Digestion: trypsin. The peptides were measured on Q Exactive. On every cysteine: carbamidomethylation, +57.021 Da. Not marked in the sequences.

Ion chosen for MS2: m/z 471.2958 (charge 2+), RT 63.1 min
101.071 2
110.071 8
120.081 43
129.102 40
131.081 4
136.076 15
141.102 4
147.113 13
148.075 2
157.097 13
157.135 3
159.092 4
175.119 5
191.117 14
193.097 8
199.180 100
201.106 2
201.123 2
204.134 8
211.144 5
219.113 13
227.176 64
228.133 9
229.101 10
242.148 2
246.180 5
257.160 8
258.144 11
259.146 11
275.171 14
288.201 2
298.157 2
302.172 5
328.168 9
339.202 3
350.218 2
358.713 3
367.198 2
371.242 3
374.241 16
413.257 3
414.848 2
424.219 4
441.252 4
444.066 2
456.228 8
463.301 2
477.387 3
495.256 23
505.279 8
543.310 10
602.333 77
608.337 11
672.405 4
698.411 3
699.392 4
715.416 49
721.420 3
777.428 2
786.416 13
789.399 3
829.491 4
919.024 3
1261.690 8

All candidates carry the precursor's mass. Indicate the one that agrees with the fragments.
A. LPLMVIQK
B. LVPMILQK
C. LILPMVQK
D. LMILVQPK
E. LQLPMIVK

The answer is LILPMVQK, option C. Compare the matched b and y ions: 3 for A, 3 for B, 7 for C, 1 for D and 3 for E.

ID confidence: almost certain
Peak identities:
a2	199.180
y5	602.333
b2	227.176
y6	715.416
y1-18	129.102
y3	374.241
y2	275.171
y1	147.113
y2-17	258.144
PM internal	229.101
PMV internal	328.168
VQ internal	228.133
y4	505.279
PMVQ internal	456.228
y2-18	257.160
LP internal	211.144
LPMV internal	441.252
PM-28 internal	201.106
Q immonium	101.071